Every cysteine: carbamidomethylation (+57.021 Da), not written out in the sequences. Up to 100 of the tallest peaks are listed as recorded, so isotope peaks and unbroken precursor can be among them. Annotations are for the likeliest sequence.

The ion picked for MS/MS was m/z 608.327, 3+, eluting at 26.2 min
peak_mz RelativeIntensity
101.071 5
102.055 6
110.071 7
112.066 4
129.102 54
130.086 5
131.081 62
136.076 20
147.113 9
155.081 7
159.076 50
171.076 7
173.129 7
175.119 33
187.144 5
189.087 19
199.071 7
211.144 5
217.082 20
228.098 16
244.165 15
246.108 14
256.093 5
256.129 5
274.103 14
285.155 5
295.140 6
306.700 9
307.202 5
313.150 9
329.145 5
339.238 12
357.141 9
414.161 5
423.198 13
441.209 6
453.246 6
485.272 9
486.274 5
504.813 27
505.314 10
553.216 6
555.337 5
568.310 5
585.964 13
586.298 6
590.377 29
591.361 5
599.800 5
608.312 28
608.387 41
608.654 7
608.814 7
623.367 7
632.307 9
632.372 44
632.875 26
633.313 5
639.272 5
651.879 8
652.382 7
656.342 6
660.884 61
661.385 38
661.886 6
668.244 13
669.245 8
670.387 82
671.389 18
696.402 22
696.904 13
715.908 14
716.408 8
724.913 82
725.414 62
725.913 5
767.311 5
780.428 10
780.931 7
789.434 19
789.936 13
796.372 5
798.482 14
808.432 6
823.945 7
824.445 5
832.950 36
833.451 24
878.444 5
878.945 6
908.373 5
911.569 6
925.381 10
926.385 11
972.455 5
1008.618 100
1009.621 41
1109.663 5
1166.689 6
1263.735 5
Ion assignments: 175.119 (y1 +R), 670.387 (y6), 798.482 (y7 +K), 911.569 (y8 +L), 1008.618 (y9 +P), 504.813 (y9++), 1109.663 (y10 +T), 555.337 (y10++), 1166.689 (y11 +G), 1263.735 (y12 +P), 632.372 (y12++), 660.884 (y13++ +G), 696.402 (y14++ +A), 724.913 (y15++ +G), 789.434 (y16++ +E), 832.950 (y17++ +S), 159.076 (b2 +SA), 246.108 (b3 +S), 485.272 (y4-NH3), 623.367 (y12-H2O++), 651.879 (y13-H2O++), 715.908 (y15-H2O++), 780.428 (y16-H2O++), 823.945 (y17-H2O++), 228.098 (b3-H2O), 357.141 (b4-H2O), 414.161 (b5-H2O), 639.272 (b8-H2O), 131.081 (a2), 155.081 (int GP), 189.087 (int SE-CO), 199.071 (int SE-H2O), 211.144 (int PL), 217.082 (int SE), 256.093 (int SEG-H2O), 256.129 (int PGT), 274.103 (int SEG), 313.150 (int GPGT), 339.238 (int PLK), 102.055 (imm(E)), 486.274 (y4-NH3 13C), 505.314 (y9++ 13C), 632.875 (y12++ 13C), 652.382 (y13-H2O++ 13C), 661.385 (y13++ 13C), 661.886 (y13++ 13C2), 671.389 (y6 13C), 696.904 (y14++ 13C), 716.408 (y15-H2O++ 13C), 725.414 (y15++ 13C), 725.913 (y15++ 13C2), 780.931 (y16-H2O++ 13C), 789.936 (y16++ 13C), 824.445 (y17-H2O++ 13C), 833.451 (y17++ 13C), 1009.621 (y9 13C)
Proposed peptide: SASEGAGPGTPLKPAVVER
Estimated confidence: 0.99
PTMs: none
Molecular formula: C78H131N23O27
Calculated mass: 1821.9585 Da
Explained intensity: 72%
Bonds covered: 13 of 18
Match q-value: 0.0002
Taxon: Homo sapiens

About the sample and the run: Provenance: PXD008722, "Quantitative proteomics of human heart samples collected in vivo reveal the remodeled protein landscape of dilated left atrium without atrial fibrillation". In terms of species, the sample is from Homo sapiens. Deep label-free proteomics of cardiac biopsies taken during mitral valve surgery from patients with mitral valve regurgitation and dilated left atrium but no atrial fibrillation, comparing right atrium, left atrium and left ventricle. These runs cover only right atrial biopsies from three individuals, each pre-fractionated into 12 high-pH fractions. Conditions of this sample: material: right atrium biopsy; clinical group: mitral valve regurgitation; fraction: 1. Digested with trypsin. These are HCD spectra acquired on Q Exactive.